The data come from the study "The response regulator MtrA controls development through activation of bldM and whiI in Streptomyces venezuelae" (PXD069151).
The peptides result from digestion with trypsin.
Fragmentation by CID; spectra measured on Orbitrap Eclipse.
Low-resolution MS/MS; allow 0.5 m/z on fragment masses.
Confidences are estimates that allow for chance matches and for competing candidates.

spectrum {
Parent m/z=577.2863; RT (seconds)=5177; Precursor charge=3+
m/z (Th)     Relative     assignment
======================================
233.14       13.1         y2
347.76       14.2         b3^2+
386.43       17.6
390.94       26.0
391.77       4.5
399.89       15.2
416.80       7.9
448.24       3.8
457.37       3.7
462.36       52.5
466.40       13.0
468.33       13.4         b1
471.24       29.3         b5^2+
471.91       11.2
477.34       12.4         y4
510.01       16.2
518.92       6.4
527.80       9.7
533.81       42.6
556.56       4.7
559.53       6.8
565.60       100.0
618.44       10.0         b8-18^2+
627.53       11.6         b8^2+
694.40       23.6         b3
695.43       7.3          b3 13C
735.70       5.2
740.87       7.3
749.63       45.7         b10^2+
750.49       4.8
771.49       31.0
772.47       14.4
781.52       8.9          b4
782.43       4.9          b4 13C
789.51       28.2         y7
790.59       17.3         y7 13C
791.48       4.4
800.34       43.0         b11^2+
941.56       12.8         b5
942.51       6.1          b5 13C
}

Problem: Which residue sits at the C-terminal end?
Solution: The residue is leucine or isoleucine (L/I).

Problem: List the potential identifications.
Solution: (tmtpro)-YPESC(cam)PTNPFTL
Confidence in the match: very high

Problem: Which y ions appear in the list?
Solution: y2, y4 and y7.

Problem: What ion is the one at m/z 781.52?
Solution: The peak at m/z 781.52 belongs to b4, i.e. the first 4 residues (YPES), charge 1+.

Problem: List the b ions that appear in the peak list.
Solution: b1, b3, b4, b5, b8, b10 and b11.

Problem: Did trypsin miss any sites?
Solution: None.